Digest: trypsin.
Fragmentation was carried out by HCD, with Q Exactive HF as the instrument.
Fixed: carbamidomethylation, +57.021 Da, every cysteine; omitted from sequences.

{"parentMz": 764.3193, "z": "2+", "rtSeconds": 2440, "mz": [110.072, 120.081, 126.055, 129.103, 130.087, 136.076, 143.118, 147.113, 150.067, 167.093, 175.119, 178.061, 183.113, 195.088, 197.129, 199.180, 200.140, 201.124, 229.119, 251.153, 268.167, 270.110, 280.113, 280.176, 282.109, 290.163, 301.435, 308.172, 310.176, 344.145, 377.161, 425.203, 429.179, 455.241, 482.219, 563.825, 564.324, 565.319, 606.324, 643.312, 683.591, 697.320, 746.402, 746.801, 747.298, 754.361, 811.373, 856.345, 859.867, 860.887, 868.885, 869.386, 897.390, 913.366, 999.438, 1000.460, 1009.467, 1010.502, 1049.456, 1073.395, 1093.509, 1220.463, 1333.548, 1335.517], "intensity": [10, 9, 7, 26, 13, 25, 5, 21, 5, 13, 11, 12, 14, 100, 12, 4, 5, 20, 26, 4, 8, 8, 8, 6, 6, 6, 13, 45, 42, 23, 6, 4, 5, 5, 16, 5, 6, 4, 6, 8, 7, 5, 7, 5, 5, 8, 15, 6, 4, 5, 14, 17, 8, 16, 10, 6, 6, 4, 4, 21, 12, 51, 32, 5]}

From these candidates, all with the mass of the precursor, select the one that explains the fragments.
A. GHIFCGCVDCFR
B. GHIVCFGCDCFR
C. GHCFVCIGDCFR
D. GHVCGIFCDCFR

It is A, GHIFCGCVDCFR. b and y ions matched in the spectrum: 10 for A, 6 for B, 4 for C and 4 for D.

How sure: 99%
Assigned peaks:
175.119 → y1 +R
482.219 → y3 +CF
856.345 → y6 +CVD
913.366 → y7 +G
1073.395 → y8 +C
1220.463 → y9 +F
1333.548 → y10 +I
195.088 → b2 +GH
308.172 → b3 +I
455.241 → b4 +F
290.163 → b3-18
1335.517 → b11-18
167.093 → a2
280.176 → a3
251.153 → internal HI
110.072 → H immonium
120.081 → F immonium